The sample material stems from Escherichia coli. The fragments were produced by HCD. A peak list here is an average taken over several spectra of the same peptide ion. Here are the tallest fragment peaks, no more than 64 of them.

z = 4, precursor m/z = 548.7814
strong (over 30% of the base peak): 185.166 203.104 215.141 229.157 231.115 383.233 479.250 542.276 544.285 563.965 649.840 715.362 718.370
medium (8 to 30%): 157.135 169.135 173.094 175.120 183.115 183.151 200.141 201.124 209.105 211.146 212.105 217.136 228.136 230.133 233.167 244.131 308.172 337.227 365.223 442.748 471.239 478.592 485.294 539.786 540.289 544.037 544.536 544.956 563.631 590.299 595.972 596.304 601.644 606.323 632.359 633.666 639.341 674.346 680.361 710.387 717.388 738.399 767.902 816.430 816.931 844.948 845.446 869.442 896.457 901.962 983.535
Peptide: QFLN[+0.9840]GPVHSFRFEFGPGVR
Estimated probability: 0.99
Modified residues: deamidation on N4 | Explained intensity: 37% | Cleavages seen: 8 of 18 | Source protein: Uncharacterized protein YdiY (ydiY, P76206) | Position in protein: 141-159
Marked peaks:
| m/z | ion |
|---|---|
| 175.12 | y1 |
| 212.11 | internal GPG |
| 308.17 | y6-17^2 |
| 471.24 | internal VHSF |
| 479.25 | y12^3 |
| 544.29 | prec-18^4 |
| 544.54 | prec-18^4 M+1 |
| 563.63 | y15^3 |
| 563.97 | y15^3 M+1 |
| 606.32 | y10^2 |
| 632.36 | y6 |
| 649.84 | y11^2 |
| 718.37 | y12^2 |
| 767.90 | y13^2 |
| 816.43 | y14^2 |
| 816.93 | y14^2 M+1 |
| 844.95 | y15^2 |
| 845.45 | y15^2 M+1 |